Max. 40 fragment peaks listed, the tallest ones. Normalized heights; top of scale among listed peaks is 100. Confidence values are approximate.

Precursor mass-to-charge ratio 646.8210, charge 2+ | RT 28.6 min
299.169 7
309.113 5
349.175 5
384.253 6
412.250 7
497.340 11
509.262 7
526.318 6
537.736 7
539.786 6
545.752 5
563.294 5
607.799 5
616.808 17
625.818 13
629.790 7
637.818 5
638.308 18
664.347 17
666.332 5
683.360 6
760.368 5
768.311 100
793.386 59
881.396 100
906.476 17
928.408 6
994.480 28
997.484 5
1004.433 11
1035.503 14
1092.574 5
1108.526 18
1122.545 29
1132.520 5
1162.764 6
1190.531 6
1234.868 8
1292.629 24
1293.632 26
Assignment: LANLLEDDAYR - fairly confident
Formula: C56H89N15O20 | Matched intensity: 45% | Bond coverage: 4 of 10 | Source protein: Spermatogenesis-associated protein 20-like TRX domain-containing protein (PDIGIT_LOCUS4104, A0A9W4XGR8) | Protein positions: 679-689 | Taxon: Periconia digitata | Neutral mass: 1291.627 Da | Order not shown by the fragments: L1-A2, E6-R11
Assigned peaks: b3 = 299.169, b4 = 412.250, y9-H2O^2 = 545.752, prec-H2O^2 = 637.818, prec-NH3^2 = 638.308, y6 = 768.311, y7 = 881.396, y8 = 994.480, y9 = 1108.526

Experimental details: The sample under study is from Periconia digitata. The sample: strain: Y3 (CNCM I-4278); material: mycelium. The enzyme used for digestion was trypsin. For these measurements the instrument was timsTOF Pro.